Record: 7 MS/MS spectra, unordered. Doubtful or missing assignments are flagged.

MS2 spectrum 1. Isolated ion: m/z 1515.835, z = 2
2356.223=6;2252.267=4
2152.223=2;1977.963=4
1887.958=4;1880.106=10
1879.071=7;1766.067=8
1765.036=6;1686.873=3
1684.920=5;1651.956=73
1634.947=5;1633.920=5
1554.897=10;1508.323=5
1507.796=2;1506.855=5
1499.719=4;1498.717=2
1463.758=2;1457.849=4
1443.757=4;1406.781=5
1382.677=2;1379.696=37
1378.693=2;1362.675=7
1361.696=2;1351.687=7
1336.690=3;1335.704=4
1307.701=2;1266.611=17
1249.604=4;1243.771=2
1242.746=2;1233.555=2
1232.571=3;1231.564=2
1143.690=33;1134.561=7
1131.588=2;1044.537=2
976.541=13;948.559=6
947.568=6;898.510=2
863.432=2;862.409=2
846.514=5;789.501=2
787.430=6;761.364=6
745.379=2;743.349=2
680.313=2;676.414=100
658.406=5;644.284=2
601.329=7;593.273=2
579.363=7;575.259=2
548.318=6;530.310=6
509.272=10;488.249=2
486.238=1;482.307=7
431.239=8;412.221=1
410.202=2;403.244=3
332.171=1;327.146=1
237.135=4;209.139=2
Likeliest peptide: TFSWASVTSK(cam)NLPPSGAVPVTGIPPHVVK - 75%; else something else - 25%
Fragment ions: 676.414 -> y6, 1651.956 -> y17, 1379.696 -> b12, 1143.690 -> y11, 1266.611 -> b11, 1554.897 -> y16, 509.272 -> int PPSGAV, 431.239 -> int PPHV, 579.363 -> y5, 1362.675 -> b12-NH3, 1879.071 -> y19, 482.307 -> y4, 1134.561 -> b10-H2O, 530.310 -> int PPHVV, 761.364 -> b7-H2O, 1765.036 -> y18, 947.568 -> y9, 846.514 -> y8, 237.135 -> int HV, 1887.958 -> b18, 2252.267 -> y22, 1457.849 -> y15, 1242.746 -> y12, 1361.696 -> b12-H2O, 488.249 -> int TSK(cam)N, 575.259 -> b5-H2O, 410.202 -> int PPSGA, 593.273 -> b5, 209.139 -> int HV-CO, 789.501 -> y7, 862.409 -> b8-H2O, 680.313 -> b6, 332.171 -> int PPH, 412.221 -> int PSGAV

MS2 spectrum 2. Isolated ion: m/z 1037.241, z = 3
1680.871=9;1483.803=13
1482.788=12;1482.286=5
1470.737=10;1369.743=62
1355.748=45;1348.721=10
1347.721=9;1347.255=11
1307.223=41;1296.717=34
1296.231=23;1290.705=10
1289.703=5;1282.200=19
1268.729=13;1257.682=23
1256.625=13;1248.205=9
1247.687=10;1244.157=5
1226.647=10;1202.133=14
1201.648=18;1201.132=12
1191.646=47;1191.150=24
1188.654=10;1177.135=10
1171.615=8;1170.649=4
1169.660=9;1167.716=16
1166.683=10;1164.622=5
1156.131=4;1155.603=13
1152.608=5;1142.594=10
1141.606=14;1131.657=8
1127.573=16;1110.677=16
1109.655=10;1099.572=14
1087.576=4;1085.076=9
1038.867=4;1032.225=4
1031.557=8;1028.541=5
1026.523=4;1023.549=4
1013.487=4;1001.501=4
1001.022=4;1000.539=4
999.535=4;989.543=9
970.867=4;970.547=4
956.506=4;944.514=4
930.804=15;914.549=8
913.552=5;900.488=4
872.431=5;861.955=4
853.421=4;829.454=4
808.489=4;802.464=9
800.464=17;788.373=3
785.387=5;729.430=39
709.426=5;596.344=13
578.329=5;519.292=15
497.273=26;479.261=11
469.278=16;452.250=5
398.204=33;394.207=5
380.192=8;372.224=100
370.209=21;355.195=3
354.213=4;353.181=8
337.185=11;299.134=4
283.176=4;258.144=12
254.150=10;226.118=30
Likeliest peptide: SGGPVVVLVQLEREEEVTGPVIAPLFPQK with a sodium ion in place of a proton (+21.982 Da); the site is not settled - 90%
Fragment ions: 372.224 -> y3, 1369.743 -> b26^2+, 1191.646 -> b23^2+ isotope, 1307.223 -> y23^2+, 729.430 -> y6, 398.204 -> b5, 226.118 -> int PQ, 497.273 -> b6, 1191.150 -> b23^2+, 1257.682 -> y22^2+, 1296.231 -> b25^2+, 370.209 -> a5, 800.464 -> y7, 469.278 -> a6, 519.292 -> y4, 596.344 -> b7, 1155.603 -> b22^2+, 1482.788 -> b28^2+ isotope, 258.144 -> y2-NH3, 1201.132 -> y21^2+, 479.261 -> b6-H2O, 1166.683 -> y11, 1142.594 -> y20-H2O^2+, 1109.655 -> y10, 254.150 -> int GPV, 1347.721 -> y24-H2O^2+, 1031.557 -> precursor-NH3^3+, 380.192 -> b5-H2O, 872.431 -> b16^2+, 1482.286 -> b28^2+, 709.426 -> b8, 578.329 -> b7-H2O, 913.552 -> y8, 808.489 -> b9, 1001.022 -> b19^2+, 1087.576 -> y19^2+, 354.213 -> y3-H2O, 299.134 -> b4, 355.195 -> y3-NH3

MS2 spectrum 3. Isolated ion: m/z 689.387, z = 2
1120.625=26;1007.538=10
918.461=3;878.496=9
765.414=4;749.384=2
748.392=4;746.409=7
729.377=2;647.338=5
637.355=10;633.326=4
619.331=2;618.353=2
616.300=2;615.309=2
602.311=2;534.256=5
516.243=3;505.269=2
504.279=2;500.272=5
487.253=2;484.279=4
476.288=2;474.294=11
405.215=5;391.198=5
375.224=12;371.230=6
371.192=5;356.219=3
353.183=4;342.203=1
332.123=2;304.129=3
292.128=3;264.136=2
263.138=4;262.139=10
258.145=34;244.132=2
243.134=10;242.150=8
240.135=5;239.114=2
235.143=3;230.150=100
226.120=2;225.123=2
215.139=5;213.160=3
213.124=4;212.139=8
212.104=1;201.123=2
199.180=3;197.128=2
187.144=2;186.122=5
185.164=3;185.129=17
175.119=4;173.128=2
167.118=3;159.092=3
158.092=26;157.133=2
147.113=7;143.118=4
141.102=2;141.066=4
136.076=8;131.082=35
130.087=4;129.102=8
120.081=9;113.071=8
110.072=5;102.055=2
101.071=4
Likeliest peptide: (cam)-TVLELQYVLDK - 70%; else something else - 30%
Fragment ions: 230.150 -> a2, 131.082 -> a1, 258.145 -> b2, 1120.625 -> y9, 375.224 -> y3, 474.294 -> y4, 637.355 -> y5, 243.134 -> int LE, 1007.538 -> y8, 262.139 -> y2, 878.496 -> y7, 242.150 -> int LQ, 136.076 -> Imm-Y, 129.102 -> y1-H2O, 147.113 -> y1, 371.230 -> b3, 500.272 -> b4, 371.192 -> int ELQ, 240.135 -> b2-H2O, 405.215 -> int LQY, 215.139 -> int LE-CO, 391.198 -> int QYV, 534.256 -> int ELQY, 101.071 -> Imm-Q, 765.414 -> y6, 748.392 -> y6-NH3, 484.279 -> int LELQ, 353.183 -> int ELQ-H2O, 263.138 -> int YV, 130.087 -> y1-NH3, 356.219 -> int LEL, 185.164 -> int VL-CO, 292.128 -> int QY, 213.160 -> int VL, 235.143 -> int YV-CO, 504.279 -> y8^2+, 244.132 -> y2-H2O, 225.123 -> int LE-H2O, 102.055 -> Imm-E, 264.136 -> int QY-CO, 342.203 -> int VLE

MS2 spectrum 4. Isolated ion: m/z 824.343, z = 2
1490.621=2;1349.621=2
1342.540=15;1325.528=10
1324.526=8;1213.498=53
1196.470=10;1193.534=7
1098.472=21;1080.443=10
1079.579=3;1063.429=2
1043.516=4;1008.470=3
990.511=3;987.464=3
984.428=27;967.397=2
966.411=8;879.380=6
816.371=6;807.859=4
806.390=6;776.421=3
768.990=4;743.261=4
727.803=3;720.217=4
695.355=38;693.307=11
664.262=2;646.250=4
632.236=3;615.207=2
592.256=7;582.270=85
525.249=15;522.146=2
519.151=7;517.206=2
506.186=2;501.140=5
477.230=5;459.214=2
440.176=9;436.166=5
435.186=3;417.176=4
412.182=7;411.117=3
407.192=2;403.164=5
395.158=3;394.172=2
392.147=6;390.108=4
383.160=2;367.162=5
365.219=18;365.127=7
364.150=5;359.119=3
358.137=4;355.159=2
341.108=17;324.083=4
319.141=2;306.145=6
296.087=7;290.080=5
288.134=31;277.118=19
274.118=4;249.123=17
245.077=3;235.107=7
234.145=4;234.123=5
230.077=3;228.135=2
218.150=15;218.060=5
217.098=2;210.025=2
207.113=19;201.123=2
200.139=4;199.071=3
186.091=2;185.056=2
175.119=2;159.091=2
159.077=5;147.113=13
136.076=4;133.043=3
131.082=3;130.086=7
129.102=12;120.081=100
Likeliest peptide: ASFEN(deam)NC(cam)EIGC(cam)FAK - 95%
Fragment ions: 120.081 -> Imm-F, 582.270 -> y5, 1213.498 -> y10, 695.355 -> y6, 288.134 -> b3-H2O, 984.428 -> y8, 1098.472 -> y9, 207.113 -> int SF-CO, 277.118 -> int FE, 365.219 -> y3, 249.123 -> int FE-CO, 341.108 -> int EN(deam)N-H2O, 218.150 -> y2, 525.249 -> y4, 1342.540 -> y11, 147.113 -> y1, 129.102 -> y1-H2O, 1325.528 -> y11-H2O isotope, 1196.470 -> y10-NH3, 966.411 -> y8-H2O, 1324.526 -> y11-H2O, 365.127 -> int GC(cam)F, 235.107 -> int SF, 519.151 -> int EN(deam)NC(cam), 130.086 -> y1-NH3, 806.390 -> y7-H2O, 392.147 -> int FEN(deam), 306.145 -> b3, 159.077 -> b2, 218.060 -> int GC(cam), 403.164 -> int C(cam)EI, 290.080 -> int C(cam)E, 364.150 -> int SFE, 436.166 -> int GC(cam)FA, 646.250 -> b6-H2O, 390.108 -> int N(deam)NC(cam), 200.139 -> y2-H2O, 417.176 -> b4-H2O, 359.119 -> int EN(deam)N, 245.077 -> int EN(deam), 133.043 -> Imm-C(cam), 435.186 -> b4, 131.082 -> a2, 230.077 -> int N(deam)N, 664.262 -> b6, 967.397 -> y8-NH3, 517.206 -> int NC(cam)EI, 407.192 -> a4, 201.123 -> y2-NH3, 506.186 -> int FEN(deam)N, 217.098 -> int SF-H2O

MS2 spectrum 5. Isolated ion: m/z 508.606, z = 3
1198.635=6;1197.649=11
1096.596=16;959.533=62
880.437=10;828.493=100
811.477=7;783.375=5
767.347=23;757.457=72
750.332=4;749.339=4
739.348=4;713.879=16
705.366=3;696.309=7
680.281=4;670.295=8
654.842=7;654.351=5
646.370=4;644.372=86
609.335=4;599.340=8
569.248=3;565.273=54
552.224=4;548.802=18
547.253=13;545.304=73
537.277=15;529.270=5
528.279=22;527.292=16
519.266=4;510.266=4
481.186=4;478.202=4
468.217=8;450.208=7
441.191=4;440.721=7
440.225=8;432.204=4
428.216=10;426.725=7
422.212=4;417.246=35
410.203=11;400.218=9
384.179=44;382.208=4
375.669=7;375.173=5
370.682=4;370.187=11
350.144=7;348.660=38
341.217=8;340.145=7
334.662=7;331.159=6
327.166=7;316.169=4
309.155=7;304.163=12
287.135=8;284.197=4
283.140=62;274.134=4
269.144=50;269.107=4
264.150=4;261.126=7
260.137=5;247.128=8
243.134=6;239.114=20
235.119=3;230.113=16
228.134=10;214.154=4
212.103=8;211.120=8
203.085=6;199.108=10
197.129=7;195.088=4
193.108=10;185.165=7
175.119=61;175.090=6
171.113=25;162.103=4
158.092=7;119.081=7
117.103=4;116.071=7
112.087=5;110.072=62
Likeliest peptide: PTQTHMALVQLER - 99%
Fragment ions: 828.493 -> y7, 644.372 -> y5, 545.304 -> y4, 757.457 -> y6, 959.533 -> y8, 110.072 -> Imm-H, 283.140 -> b5^2+, 175.119 -> y1, 565.273 -> b5, 384.179 -> b7^2+, 348.660 -> b6^2+, 417.246 -> y3, 171.113 -> a2, 767.347 -> b7, 528.279 -> y4-NH3, 239.114 -> int TH, 548.802 -> y9^2+, 230.113 -> int TQ, 527.292 -> y4-H2O, 1096.596 -> y9, 713.879 -> y12^2+, 537.277 -> a5, 304.163 -> y2, 1197.649 -> y10, 410.203 -> b4-H2O, 199.108 -> b2, 428.216 -> b4, 880.437 -> b8, 228.134 -> int VQ, 400.218 -> y3-NH3, 468.217 -> int TQTH, 212.103 -> int TQ-H2O, 211.120 -> int TH-CO, 341.217 -> int LVQ, 287.135 -> y2-NH3, 327.166 -> b3, 654.842 -> y11-NH3^2+, 440.721 -> b8^2+, 309.155 -> b3-H2O, 158.092 -> y1-NH3, 696.309 -> b6, 340.145 -> b6-NH3^2+, 375.669 -> b7-NH3^2+, 331.159 -> int TQT, 243.134 -> int LE, 203.085 -> int MA, 175.090 -> int MA-CO, 375.173 -> b7-H2O^2+, 654.351 -> y11-H2O^2+, 112.087 -> Imm-R-NH3, 269.107 -> int HM, 316.169 -> int MAL, 441.191 -> int THMA, 264.150 -> y4-H2O^2+, 274.134 -> b5-H2O^2+, 432.204 -> b8-NH3^2+, 284.197 -> int ALV, 749.339 -> b7-H2O, 705.366 -> y12-NH3^2+

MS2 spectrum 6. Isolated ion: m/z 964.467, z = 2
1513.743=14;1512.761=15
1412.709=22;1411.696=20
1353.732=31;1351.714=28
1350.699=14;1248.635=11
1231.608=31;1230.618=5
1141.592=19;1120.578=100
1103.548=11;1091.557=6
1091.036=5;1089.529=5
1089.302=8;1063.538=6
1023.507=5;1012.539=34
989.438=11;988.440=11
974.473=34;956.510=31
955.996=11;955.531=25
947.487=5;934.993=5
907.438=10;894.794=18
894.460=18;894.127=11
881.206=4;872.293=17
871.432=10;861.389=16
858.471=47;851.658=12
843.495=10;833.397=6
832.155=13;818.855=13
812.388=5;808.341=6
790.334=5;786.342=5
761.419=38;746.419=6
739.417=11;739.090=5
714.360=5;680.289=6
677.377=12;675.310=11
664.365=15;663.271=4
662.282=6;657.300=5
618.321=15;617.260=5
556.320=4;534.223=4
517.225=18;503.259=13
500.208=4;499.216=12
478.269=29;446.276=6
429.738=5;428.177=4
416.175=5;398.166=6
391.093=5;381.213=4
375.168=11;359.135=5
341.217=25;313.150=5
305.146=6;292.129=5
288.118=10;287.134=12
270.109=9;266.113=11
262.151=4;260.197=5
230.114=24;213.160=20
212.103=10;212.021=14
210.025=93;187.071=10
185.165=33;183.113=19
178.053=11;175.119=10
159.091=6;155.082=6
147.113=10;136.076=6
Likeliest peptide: ADTQTYQPYNKD(cam)WIK - 70%; else ADTQTYQPYNK(cam)DWIK - 5%; else something else - 25%
Localization is not certain.
Fragment ions under the best match: 1120.578 -> y8, 1231.608 -> y9-NH3, 1412.709 -> y10 isotope, 1411.696 -> y10, 517.225 -> b5, 861.389 -> int PYNKD(cam)W, 1512.761 -> y11, 618.321 -> y4, 503.259 -> y7-H2O^2+, 499.216 -> b5-H2O, 1248.635 -> y9, 675.310 -> int PYNKD(cam), 375.168 -> int PYN, 1103.548 -> y8-NH3, 187.071 -> b2, 288.118 -> b3, 871.432 -> y13^2+, 147.113 -> y1, 270.109 -> b3-H2O, 159.091 -> Imm-W, 136.076 -> Imm-Y, 680.289 -> b6, 446.276 -> y3, 746.419 -> y5, 662.282 -> b6-H2O, 398.166 -> b4-H2O, 808.341 -> b7, 260.197 -> y2, 812.388 -> y12-NH3^2+, 416.175 -> b4, 1230.618 -> y9-H2O, 790.334 -> b7-H2O

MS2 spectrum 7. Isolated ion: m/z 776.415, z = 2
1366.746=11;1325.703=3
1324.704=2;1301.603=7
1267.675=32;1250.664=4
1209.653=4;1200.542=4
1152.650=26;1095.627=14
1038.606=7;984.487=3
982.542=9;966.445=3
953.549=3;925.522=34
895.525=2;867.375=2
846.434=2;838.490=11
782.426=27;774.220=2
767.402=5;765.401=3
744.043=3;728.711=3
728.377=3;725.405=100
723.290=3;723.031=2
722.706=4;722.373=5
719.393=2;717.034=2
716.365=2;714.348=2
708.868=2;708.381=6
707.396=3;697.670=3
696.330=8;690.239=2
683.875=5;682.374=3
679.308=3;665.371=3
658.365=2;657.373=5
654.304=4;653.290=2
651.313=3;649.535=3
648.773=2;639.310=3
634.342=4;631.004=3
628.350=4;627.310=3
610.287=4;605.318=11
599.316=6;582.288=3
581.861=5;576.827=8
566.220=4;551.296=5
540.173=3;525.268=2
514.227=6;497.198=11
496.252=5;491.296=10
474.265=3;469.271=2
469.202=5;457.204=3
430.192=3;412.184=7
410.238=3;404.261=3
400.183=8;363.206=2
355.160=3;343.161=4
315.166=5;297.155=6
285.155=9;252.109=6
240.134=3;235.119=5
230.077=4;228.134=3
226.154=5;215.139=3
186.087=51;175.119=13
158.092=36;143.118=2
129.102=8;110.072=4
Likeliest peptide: (cam)-GAVDGGLSIPHSTKR - 85%; else something else - 15%
Fragment ions: 725.405 -> y6, 186.087 -> b2, 158.092 -> a2, 925.522 -> y8, 1267.675 -> y12, 1152.650 -> y11, 1095.627 -> y10, 175.119 -> y1, 1366.746 -> y13, 838.490 -> y7, 491.296 -> y4, 285.155 -> b3, 696.330 -> b8-H2O, 400.183 -> b4, 576.827 -> y11^2+, 1038.606 -> y9, 708.381 -> y6-NH3, 514.227 -> b6, 599.316 -> a7, 551.296 -> int PHSTK, 315.166 -> int GGLS, 683.875 -> y13^2+, 235.119 -> int PH, 110.072 -> Imm-H, 628.350 -> y5, 343.161 -> int AVDG, 634.342 -> y12^2+, 230.077 -> int DGG, 404.261 -> y3, 474.265 -> y4-NH3, 627.310 -> b7, 707.396 -> y6-H2O, 457.204 -> b5, 228.134 -> int GGL, 719.393 -> y14^2+, 714.348 -> b8

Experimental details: The sample derives from Homo sapiens. Proteins were subjected to digestion with trypsin. MS instrument: Q Exactive HF | fragmentation: HCD.